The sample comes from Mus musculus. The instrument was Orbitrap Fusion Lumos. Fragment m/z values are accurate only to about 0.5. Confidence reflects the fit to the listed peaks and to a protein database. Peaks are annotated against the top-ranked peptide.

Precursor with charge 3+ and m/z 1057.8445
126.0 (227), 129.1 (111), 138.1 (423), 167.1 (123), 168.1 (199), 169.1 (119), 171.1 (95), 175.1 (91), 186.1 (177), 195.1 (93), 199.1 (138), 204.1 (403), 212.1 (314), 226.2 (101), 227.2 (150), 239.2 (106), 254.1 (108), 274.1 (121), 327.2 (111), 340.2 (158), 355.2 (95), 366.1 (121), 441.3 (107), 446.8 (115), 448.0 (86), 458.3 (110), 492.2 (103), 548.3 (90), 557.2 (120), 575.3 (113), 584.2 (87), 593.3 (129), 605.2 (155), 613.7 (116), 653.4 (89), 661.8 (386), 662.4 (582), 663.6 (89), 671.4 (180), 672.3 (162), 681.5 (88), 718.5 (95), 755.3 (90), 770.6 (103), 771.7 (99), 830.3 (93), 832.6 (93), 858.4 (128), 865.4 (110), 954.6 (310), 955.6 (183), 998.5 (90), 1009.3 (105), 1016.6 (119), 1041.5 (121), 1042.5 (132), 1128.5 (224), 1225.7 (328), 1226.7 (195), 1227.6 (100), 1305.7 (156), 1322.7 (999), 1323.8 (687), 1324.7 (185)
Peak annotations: nothing assigned
Suggested sequence: no peptide assigned